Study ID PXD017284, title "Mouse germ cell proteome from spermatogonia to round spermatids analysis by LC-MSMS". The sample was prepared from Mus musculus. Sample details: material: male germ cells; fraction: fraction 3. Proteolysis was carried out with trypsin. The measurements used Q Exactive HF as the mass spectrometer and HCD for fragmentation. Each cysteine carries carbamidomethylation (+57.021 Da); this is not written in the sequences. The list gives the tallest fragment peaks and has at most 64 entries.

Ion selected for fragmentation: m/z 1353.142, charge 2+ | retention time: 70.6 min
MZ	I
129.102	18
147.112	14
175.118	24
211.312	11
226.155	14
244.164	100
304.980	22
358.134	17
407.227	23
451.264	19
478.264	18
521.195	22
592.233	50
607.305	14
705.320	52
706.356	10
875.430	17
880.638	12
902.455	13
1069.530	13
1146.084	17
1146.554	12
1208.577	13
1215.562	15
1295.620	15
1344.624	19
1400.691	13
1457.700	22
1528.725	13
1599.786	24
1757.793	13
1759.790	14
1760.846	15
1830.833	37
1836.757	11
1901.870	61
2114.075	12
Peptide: DGGQYALVAACAAGGQGHAMIVEAYPK
Certainty: very strong, 99%
Molecular formula: C117H181N33O37S2
Calculated monoisotopic mass: 2704.2738 Da
Matched intensity: 68%
Cleavages seen: 15 of 26
Source protein: Trifunctional enzyme subunit beta, mitochondrial (Hadhb, Q99JY0)
Taxon: Mus musculus
Observed mass: 2704.269 Da
Fragment annotation:
| m/z | ion |
|---|---|
| 147.11 | y1 |
| 244.16 | y2 |
| 407.23 | y3 |
| 478.26 | y4 |
| 607.31 | y5 |
| 1400.69 | y13 |
| 1457.70 | y14 |
| 1599.79 | y16 |
| 1830.83 | y18 |
| 1901.87 | y19 |
| 1295.62 | y26 2+ |
| 358.13 | b4 |
| 521.20 | b5 |
| 592.23 | b6 |
| 705.32 | b7 |
| 875.43 | b9 |
| 129.10 | y1-H2O |
| 226.16 | y2-H2O |
| 1344.62 | p-NH3 2+ |